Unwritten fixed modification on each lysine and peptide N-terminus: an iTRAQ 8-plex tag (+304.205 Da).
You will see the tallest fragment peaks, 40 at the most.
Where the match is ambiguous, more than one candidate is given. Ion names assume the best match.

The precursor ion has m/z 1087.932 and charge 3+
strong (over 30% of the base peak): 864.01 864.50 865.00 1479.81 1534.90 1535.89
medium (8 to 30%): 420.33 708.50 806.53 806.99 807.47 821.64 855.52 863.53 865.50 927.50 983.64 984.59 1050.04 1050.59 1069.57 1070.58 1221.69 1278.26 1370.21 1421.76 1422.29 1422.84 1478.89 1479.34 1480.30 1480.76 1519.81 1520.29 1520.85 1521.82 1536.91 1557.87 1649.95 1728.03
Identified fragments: y4 = 708.50, y5 +L = 821.64, y12 = 1534.90, y13 +D = 1649.95, y21 2+ = 1421.76, b5 = 864.50, b9 2+ = 806.53, b10 2+ +D = 864.01, b20 2+ = 1370.21, b8-H2O = 1478.89, y12 M+1 = 1535.89
Candidates:
#1 NGFIQSLKDDPSQSTNVLGEAK via the M+1 peak | 60%
#2 N(deam)GFIQSLKDDPSQSTNVLGEAK | 25%
#3 something unlisted | 15%
Protein: Immunoglobulin G-binding protein A (spa, P38507)

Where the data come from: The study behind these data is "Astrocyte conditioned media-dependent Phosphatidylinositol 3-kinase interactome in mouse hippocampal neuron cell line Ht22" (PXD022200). The sample material stems from Mus musculus. The study asks which proteins bind neuronal PI3K in response to astrocyte-secreted signals. Conditions of this sample: strain: Ht22; material: cells; extract: PI3K p85 immunoprecipitate; mixed channels: astrocyte conditioned media x3, cell-free media x3, blocking-peptide negative control. enzyme=trypsin. The instrument in this experiment was Orbitrap Fusion; ions were fragmented by CID. The fragment scans are low resolution (about ±0.5 m/z).